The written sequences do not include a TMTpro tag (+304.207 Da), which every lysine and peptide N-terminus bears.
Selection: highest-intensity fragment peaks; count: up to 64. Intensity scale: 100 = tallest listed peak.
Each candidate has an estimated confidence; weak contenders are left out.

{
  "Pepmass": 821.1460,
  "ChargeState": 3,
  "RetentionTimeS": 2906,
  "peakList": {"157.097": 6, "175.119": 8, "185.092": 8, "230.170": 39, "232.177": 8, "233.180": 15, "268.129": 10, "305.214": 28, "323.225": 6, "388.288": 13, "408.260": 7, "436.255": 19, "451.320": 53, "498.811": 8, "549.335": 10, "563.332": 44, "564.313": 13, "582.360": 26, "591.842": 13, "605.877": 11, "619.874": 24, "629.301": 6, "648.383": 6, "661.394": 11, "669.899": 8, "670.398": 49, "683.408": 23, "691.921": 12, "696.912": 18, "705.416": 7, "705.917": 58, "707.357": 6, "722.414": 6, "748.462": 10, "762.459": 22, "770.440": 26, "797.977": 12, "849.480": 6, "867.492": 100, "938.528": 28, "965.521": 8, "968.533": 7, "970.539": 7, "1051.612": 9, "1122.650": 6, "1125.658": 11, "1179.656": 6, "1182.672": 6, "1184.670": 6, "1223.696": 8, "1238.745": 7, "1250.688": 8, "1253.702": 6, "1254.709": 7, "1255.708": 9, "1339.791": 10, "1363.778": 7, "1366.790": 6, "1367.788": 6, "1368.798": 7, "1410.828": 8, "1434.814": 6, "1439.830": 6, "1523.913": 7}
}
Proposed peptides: {"MQKEITALAPSTMK": "firm"}
Formula: C90[13C]21H192N20[15N]6O30S2
Calculated monoisotopic mass: 2460.4266 Da
Precursor error: -4.2 ppm
Explained intensity: 68%
Bonds covered: 13 of 13
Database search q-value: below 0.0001
Order taken from the database: none
Ions assigned:
157.097	int. PS-CO
185.092	int. PS
305.214	intact tag
408.260	a(1)
436.255	b(1)
451.320	y(1)
498.811	b(3) 2+
563.332	b(4) 2+
564.313	b(2)
582.360	y(2)
619.874	b(5) 2+
661.394	b(6)-H2O 2+
670.398	b(6) 2+
683.408	y(3)
696.912	b(7)-H2O 2+
705.917	b(7) 2+
762.459	b(8) 2+
770.440	y(4)
797.977	b(9) 2+
849.480	y(5)-H2O
867.492	y(5)
938.528	y(6)
1051.612	y(7)
1122.650	y(8)
1125.658	b(4)
1223.696	y(9)
1238.745	b(5)
1339.791	b(6)
1410.828	b(7)
1523.913	b(8)

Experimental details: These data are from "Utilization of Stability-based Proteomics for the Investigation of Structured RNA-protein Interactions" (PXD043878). In terms of species, the sample is from Homo sapiens. Enzyme used for proteolysis: trypsin. Which instrument and fragmentation? Orbitrap Exploris 480 and HCD.